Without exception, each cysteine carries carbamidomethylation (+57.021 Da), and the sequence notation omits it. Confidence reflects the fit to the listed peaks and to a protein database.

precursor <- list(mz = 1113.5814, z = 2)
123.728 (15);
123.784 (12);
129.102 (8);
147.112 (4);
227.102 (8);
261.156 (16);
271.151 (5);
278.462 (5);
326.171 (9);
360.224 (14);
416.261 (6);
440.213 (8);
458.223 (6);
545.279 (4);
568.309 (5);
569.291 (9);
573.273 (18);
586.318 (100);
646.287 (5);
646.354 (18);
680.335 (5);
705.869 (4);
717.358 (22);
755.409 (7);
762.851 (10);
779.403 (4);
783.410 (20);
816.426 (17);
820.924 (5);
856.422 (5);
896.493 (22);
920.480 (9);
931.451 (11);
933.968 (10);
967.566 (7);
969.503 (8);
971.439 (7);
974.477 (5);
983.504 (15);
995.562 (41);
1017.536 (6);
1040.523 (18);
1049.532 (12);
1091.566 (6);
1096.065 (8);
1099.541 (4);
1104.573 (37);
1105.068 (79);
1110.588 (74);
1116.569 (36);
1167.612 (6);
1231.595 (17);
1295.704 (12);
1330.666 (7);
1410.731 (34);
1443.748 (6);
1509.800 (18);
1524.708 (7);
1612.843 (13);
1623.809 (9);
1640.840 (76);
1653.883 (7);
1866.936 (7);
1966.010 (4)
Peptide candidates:
1. NRSNTPILVDGKDVMPEVNK (99%)
Modifications: none
Molecular formula: C94H160N28O32S
Monoisotopic mass: 2225.1474 Da
Explained intensity: 85%
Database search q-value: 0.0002
Protein match: Glucose-6-phosphate isomerase (GPI, P06744)
Organism: Homo sapiens
Measured neutral mass: 2225.148 Da
Ion assignments:
123.728 (15) = none;
123.784 (12) = none;
129.102 (8) = y1-H2O;
147.112 (4) = y1;
227.102 (8) = PE internal;
261.156 (16) = y2;
271.151 (5) = b2;
278.462 (5) = none;
326.171 (9) = PEV internal;
360.224 (14) = y3;
416.261 (6) = none;
440.213 (8) = PEVN internal;
458.223 (6) = none;
545.279 (4) = a5;
568.309 (5) = y5-H2O;
569.291 (9) = y5-NH3;
573.273 (18) = b5;
586.318 (100) = y5;
646.287 (5) = none;
646.354 (18) = none;
680.335 (5) = none;
705.869 (4) = b13²⁺;
717.358 (22) = y6;
755.409 (7) = b14²⁺;
762.851 (10) = none;
779.403 (4) = none;
783.410 (20) = b7;
816.426 (17) = y7;
820.924 (5) = b15²⁺;
856.422 (5) = none;
896.493 (22) = b8;
920.480 (9) = none;
931.451 (11) = y8;
933.968 (10) = b17²⁺;
967.566 (7) = a9;
969.503 (8) = y18-H2O²⁺;
971.439 (7) = none;
974.477 (5) = none;
983.504 (15) = b18²⁺;
995.562 (41) = b9;
1017.536 (6) = none;
1040.523 (18) = b19²⁺;
1049.532 (12) = none;
1091.566 (6) = none;
1096.065 (8) = none;
1099.541 (4) = y10-NH3;
1104.573 (37) = prec-H2O²⁺;
1105.068 (79) = prec-NH3²⁺;
1110.588 (74) = b10;
1116.569 (36) = y10;
1167.612 (6) = b11;
1231.595 (17) = y11;
1295.704 (12) = b12;
1330.666 (7) = y12;
1410.731 (34) = b13;
1443.748 (6) = y13;
1509.800 (18) = b14;
1524.708 (7) = none;
1612.843 (13) = a15;
1623.809 (9) = b15-NH3;
1640.840 (76) = b15;
1653.883 (7) = y15;
1866.936 (7) = b17;
1966.010 (4) = b18

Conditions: Sampled organism(s): Homo sapiens. Protein digestion was performed with trypsin. Mass spectrometer: Q Exactive. Fragmentation method: HCD.